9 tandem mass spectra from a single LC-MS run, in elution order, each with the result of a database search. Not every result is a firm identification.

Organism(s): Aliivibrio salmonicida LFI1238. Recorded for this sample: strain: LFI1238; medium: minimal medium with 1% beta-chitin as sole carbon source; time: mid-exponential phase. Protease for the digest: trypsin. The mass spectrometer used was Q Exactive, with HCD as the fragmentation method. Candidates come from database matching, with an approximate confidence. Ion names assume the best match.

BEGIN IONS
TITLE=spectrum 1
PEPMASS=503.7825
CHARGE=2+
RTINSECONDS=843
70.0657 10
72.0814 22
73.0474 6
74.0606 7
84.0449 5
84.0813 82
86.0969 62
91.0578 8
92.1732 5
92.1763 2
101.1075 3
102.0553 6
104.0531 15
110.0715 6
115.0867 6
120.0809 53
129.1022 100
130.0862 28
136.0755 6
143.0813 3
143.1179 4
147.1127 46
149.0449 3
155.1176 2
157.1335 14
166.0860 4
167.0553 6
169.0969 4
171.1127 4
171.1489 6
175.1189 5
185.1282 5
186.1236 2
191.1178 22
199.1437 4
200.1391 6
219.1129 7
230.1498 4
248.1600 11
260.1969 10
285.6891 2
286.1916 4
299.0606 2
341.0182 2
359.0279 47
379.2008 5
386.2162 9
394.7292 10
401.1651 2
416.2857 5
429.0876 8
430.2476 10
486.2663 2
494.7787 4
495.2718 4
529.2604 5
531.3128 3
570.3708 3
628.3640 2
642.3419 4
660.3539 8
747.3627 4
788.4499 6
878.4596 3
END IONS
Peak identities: 147.1127 (y1) | 260.1969 (y2) | 416.2857 (y4) | 531.3128 (y5) | 660.3539 (y6) | 788.4499 (y7) | 394.7292 (y7 2+) | 430.2476 (y8 2+) | 219.1129 (b2) | 747.3627 (b7) | 129.1022 (y1-H2O) | 130.0862 (y1-NH3) | 642.3419 (y6-H2O) | 386.2162 (y7-NH3 2+) | 191.1178 (a2) | 494.7787 (precursor-H2O 2+) | 495.2718 (precursor-NH3 2+) | 200.1391 (internal AK) | 401.1651 (internal EDGV) | 72.0814 (imm V) | 84.0449 (imm E-H2O) | 84.0813 (imm K-NH3) | 86.0969 (imm L/I) | 101.1075 (imm K) | 102.0553 (imm E) | 120.0809 (imm F)
Suggested sequence: FAKEDGVIK, probability 0.95

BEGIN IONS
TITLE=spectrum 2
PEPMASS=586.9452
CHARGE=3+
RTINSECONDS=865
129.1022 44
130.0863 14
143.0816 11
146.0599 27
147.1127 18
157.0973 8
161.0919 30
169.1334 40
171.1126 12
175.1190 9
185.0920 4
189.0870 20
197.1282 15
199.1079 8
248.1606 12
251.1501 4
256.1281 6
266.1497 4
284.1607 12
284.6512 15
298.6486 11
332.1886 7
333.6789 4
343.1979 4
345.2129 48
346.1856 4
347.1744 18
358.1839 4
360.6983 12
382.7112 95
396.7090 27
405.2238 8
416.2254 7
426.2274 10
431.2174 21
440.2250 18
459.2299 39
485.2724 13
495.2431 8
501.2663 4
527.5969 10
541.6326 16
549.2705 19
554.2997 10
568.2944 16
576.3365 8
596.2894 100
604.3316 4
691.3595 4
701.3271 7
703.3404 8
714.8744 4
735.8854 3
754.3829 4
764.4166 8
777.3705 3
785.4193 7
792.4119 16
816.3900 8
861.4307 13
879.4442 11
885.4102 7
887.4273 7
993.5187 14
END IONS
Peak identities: no assignments
Suggested sequence: no peptide assigned

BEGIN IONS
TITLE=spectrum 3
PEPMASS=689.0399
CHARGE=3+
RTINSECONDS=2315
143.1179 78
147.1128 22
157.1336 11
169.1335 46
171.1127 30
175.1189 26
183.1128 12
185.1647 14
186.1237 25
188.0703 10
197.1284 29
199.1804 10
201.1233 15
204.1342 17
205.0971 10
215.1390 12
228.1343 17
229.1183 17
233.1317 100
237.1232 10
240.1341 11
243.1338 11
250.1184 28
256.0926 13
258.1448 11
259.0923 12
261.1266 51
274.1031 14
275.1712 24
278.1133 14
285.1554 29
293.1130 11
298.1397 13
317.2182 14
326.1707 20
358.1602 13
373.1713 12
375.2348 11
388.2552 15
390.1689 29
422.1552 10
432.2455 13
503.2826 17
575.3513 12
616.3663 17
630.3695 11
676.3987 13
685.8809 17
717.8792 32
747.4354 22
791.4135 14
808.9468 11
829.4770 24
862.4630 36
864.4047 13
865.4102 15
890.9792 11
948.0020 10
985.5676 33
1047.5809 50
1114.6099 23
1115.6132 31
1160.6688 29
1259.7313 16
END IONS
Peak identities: no assignments
Suggested sequence: unknown
Some peaks fit a peptide that may have been co-isolated: M(+15.99)LEGVNVLADAVK [z=2] - 147.1128 (y1) | 261.1266 (b2) | 317.2182 (y3) | 390.1689 (b3) | 432.2455 (y4) | 503.2826 (y5) | 616.3663 (y6) | 829.4770 (y8) | 985.5676 (y10) | 1114.6099 (y11)

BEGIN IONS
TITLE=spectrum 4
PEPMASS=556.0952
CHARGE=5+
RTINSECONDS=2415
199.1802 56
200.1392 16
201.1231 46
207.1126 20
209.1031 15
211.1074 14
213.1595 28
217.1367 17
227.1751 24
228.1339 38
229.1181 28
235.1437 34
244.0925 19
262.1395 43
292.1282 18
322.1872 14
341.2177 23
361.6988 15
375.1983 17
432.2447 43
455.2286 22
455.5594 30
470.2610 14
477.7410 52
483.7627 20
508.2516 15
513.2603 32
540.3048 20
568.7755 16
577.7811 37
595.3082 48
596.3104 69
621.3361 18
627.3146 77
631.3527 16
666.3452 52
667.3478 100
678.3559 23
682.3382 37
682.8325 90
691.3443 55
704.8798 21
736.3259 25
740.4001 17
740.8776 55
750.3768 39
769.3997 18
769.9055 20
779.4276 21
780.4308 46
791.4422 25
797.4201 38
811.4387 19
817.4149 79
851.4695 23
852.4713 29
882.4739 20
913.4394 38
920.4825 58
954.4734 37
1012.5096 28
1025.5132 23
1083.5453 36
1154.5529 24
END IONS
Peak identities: no assignments
Suggested sequence: not identified

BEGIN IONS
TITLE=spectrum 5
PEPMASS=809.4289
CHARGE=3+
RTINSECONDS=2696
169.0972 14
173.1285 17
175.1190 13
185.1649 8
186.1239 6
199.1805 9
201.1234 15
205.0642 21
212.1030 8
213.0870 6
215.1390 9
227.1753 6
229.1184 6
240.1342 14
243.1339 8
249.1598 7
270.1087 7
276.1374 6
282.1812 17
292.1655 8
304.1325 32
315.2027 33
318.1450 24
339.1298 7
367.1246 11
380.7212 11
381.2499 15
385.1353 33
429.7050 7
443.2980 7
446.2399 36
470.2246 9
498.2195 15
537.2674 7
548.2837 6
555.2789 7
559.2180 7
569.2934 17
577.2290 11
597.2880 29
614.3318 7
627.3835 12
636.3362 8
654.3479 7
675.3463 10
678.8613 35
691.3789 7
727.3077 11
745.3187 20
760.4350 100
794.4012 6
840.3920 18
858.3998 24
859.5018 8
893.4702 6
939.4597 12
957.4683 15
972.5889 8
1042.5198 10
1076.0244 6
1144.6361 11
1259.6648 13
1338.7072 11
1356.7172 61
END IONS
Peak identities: no assignments
Suggested sequence: unidentified

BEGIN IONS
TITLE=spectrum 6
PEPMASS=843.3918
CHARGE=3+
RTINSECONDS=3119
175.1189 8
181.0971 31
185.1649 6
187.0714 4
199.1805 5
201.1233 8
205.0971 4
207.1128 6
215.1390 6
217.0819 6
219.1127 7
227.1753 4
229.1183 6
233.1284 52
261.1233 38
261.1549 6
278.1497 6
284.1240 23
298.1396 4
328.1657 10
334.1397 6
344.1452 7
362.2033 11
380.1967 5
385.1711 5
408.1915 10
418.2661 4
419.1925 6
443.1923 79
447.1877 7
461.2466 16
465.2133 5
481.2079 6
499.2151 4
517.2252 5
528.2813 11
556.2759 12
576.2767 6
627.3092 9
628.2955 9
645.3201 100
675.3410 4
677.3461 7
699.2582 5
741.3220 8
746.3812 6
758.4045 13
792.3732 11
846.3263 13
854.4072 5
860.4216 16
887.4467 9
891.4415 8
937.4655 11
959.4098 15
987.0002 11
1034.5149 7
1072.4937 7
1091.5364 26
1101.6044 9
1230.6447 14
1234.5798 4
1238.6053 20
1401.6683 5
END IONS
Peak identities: no assignments
Suggested sequence: unidentified

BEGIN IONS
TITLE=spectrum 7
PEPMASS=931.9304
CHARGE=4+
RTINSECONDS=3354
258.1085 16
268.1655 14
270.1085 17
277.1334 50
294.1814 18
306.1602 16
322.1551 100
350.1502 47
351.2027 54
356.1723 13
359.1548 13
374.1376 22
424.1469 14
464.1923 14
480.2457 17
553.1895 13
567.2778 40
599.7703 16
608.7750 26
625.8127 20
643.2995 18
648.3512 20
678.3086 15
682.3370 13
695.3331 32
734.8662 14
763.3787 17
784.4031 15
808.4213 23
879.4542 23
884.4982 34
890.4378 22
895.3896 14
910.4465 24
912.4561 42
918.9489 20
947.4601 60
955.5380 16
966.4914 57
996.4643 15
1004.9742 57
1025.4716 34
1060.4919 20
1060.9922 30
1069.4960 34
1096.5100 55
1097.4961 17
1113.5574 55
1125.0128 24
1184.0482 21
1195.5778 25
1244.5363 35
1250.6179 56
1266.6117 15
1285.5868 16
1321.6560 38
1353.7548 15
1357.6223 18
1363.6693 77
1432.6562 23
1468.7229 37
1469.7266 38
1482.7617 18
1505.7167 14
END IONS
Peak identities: no assignments
Suggested sequence: none found

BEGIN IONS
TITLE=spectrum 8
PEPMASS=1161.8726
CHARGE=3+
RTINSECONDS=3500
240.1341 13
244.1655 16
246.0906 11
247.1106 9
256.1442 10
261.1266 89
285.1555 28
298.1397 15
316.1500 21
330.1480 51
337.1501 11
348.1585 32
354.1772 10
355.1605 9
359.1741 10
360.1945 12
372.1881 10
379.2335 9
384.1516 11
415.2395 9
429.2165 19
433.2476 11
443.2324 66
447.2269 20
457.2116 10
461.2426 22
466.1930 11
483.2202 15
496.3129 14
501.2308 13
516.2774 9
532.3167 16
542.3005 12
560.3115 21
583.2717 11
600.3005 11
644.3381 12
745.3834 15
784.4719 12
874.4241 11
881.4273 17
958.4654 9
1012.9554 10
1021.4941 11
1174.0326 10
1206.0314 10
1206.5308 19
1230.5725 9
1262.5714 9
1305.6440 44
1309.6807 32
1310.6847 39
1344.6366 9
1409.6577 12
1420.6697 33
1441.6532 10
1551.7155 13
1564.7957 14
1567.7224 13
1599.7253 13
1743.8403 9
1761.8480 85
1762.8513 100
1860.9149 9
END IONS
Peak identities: no assignments
Suggested sequence: not identified

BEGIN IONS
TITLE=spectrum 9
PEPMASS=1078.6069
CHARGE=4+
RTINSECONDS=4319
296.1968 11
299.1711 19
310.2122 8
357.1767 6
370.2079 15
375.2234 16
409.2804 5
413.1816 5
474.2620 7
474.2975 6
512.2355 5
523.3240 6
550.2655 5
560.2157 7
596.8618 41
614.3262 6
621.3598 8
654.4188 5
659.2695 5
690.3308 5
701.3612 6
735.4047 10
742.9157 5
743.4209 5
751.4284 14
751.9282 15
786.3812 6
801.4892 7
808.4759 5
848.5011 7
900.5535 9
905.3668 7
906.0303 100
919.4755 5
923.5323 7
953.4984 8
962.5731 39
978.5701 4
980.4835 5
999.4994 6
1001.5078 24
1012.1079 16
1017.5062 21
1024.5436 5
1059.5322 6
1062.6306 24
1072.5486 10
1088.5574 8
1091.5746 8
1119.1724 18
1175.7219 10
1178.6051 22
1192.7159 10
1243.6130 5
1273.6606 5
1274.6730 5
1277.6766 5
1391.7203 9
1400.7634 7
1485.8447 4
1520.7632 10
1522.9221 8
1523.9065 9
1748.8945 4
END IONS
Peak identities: no assignments
Suggested sequence: no peptide assigned